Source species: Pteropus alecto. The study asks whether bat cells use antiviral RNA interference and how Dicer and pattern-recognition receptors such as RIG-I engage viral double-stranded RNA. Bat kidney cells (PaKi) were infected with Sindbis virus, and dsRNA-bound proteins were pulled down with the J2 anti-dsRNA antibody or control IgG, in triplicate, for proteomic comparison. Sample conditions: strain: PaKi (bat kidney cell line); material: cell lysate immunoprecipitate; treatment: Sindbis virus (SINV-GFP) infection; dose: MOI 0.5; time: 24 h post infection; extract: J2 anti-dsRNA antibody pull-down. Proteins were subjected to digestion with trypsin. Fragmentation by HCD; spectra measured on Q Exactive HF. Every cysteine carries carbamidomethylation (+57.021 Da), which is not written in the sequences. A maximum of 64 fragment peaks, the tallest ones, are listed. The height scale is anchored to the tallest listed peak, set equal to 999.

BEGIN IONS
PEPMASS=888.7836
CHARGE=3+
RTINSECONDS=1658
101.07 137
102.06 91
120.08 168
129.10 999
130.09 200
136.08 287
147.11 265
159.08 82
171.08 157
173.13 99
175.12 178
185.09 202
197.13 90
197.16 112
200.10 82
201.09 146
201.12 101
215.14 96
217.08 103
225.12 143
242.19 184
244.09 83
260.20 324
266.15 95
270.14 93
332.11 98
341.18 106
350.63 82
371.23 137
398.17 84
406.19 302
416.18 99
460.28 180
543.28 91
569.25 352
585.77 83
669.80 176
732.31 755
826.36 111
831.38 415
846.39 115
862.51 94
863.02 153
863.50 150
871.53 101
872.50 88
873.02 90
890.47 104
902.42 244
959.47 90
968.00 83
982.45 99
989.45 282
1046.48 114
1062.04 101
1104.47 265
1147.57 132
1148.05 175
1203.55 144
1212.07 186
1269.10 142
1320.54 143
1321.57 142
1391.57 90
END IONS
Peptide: KLEGDSTDLNDQIAELQAQIAELK + a sodium ion in place of a proton (+21.982 Da) (site open), fairly confident
Organism: Pteropus alecto
Peaks accounted for:
mz,ion
129.10,y1-H2O
260.20,y2
147.11,y1
130.09,y1-NH3
1212.07,y22^2
242.19,b2
460.28,y4
669.80,b12^2
1203.55,y22-NH3^2
1321.57,b12-NH3
371.23,b3
101.07,imm(Q)
1147.57,y21^2
846.39,b8
1046.48,b19^2
826.36,b15^2
982.45,b18^2
102.06,imm(E)
543.28,b5
959.47,b9